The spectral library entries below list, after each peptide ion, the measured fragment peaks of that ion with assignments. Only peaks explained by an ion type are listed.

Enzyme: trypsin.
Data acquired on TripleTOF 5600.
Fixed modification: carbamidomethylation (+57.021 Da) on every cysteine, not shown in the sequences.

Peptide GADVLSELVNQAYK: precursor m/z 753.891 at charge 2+
147.113: 59 y1
243.110: 41 internal NQ
244.093: 362 b3
310.178: 181 y2
315.165: 335 a4
343.160: 199 b4
381.210: 72 y3
429.237: 90 internal VLSE
456.239: 276 b5
492.239: 72 y4-17
509.273: 86 y4
543.277: 68 b6
623.314: 341 y5
654.309: 72 b7-18
672.316: 122 b7
722.385: 366 y6
767.388: 100 b8-18
785.396: 126 b8
835.464: 298 y7
884.478: 117 b9
946.482: 41 y8-18
964.513: 258 y8
998.524: 27 b10
1051.546: 999 y9
1126.576: 42 b11
1147.609: 68 y10-17
1164.633: 533 y10
1197.597: 52 b12
1342.681: 27 b13-18
1360.655: 72 b13
1506.784: 755 prec
Confidence in the match: very high

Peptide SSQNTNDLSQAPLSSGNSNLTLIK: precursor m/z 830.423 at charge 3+
183.147: 108 internal PL-28
211.143: 106 internal PL
260.196: 200 y2
280.166: 240 internal PLS-18
298.177: 127 internal PLS
373.277: 108 y3
417.178: 88 b4
474.326: 132 y4
672.375: 725 y13(2+)
747.285: 264 b7
788.479: 172 y7
842.356: 142 b8-18
843.348: 204 b8-17
902.515: 132 y8
929.389: 113 b9-18
930.373: 115 b9-17
959.555: 505 y9
1046.567: 285 y10
1057.444: 140 b10-18
1075.444: 125 b10
1128.499: 260 b11-18
1133.616: 627 y11
1146.505: 879 b11
1343.741: 999 y13
1414.784: 93 y14
1629.876: 226 y16
2343.136: 127 b23
Confidence in the match: very high

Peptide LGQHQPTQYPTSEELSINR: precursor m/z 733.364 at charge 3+
436.234: 195 b4
472.259: 121 y4-17
489.276: 246 y4
564.284: 355 b5
573.292: 316 y10(2+)
602.366: 156 y5
731.414: 234 y6
762.394: 78 b7
798.873: 78 b14(2+)
890.436: 195 b8
947.470: 406 y8
1048.545: 156 y9
1053.512: 160 b9
1145.573: 616 y10
1308.646: 78 y11
2198.089: 999 prec
Confidence in the match: very high

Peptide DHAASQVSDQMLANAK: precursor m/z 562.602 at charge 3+
130.084: 127 y1-17
218.152: 127 y2
235.080: 127 b2-18
253.092: 999 b2
306.116: 158 b3-18
315.171: 190 y3-17
324.130: 541 b3
377.160: 158 b4-18
395.166: 450 b4
403.229: 608 y4
464.193: 158 b5-18
516.310: 736 y5
592.252: 461 b6-18
610.254: 962 b6
647.352: 676 y6
709.320: 318 b7
758.393: 158 y7-17
775.422: 163 y7
796.358: 158 b8
890.448: 195 y8
911.402: 158 b9
977.488: 383 y9
1039.442: 192 b10
Confidence in the match: very high

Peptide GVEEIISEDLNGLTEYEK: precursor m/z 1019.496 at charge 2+
147.110: 14 y1
258.147: 20 a3
259.091: 46 internal EE
276.159: 31 y2
286.140: 31 b3
415.183: 103 b4
500.270: 79 a5
510.254: 24 b5-18
528.260: 157 b5
568.264: 67 y4
641.352: 147 b6
669.312: 91 y5
728.373: 30 b7
782.398: 30 y6
839.410: 133 y7
857.408: 25 b8
953.450: 84 y8
972.454: 45 b9
1010.505: 189 prec-18(2+)
1010.992: 143 prec-17(2+)
1066.538: 39 y9
1067.509: 25 b10-18
1163.560: 14 y10-18
1181.561: 141 y10
1199.596: 29 b11
1256.622: 23 b12
1310.610: 76 y11
1351.676: 23 b13-18
1379.658: 13 y12-18
1380.625: 22 y12-17
1397.642: 396 y12
1470.722: 25 b14
1510.747: 157 y13
1599.786: 27 b15
1891.893: 14 b17
2037.983: 999 prec
Confidence in the match: very high